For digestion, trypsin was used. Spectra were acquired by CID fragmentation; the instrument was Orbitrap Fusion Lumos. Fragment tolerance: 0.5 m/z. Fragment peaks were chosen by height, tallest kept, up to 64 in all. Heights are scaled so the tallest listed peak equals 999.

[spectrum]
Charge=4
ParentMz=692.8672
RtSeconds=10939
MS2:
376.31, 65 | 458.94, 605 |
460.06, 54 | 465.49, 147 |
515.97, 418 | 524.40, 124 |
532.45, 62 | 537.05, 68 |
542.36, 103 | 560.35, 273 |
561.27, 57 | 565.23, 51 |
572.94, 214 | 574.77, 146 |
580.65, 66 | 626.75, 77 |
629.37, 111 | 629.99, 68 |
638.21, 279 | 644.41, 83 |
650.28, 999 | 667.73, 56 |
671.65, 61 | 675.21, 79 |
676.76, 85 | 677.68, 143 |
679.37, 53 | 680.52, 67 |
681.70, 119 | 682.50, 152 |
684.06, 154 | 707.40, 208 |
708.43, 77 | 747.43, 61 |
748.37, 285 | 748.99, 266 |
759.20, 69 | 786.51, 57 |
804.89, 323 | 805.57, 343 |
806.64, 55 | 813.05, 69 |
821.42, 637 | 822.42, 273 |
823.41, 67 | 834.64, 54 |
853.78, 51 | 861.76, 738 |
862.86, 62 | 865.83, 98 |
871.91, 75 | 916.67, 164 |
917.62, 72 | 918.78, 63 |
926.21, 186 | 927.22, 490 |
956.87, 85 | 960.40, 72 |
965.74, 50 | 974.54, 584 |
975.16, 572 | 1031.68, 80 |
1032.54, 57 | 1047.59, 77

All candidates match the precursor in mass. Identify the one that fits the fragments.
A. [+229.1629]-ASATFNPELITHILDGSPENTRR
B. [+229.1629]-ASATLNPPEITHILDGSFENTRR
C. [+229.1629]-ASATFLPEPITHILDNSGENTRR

Select A ([+229.1629]-ASATFNPELITHILDGSPENTRR). b and y ions matched in the spectrum: 25 for A, 9 for B and 21 for C.

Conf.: very strong, 99%
Identified fragments: 458.94 [y8++] | 524.40 [b8++] | 542.36 [b4-H2O] | 560.35 [b4] | 561.27 [b4 isotope] | 572.94 [y10++] | 574.77 [y15+++] | 629.37 [y11++] | 650.28 [y17+++] | 707.40 [b5] | 708.43 [b5 isotope] | 748.37 [y13++] | 804.89 [y14++] | 813.05 [b13++] | 821.42 [b6] | 822.42 [b6 isotope] | 861.76 [y15++] | 926.21 [y16++] | 927.22 [b15++] | 974.54 [y17++]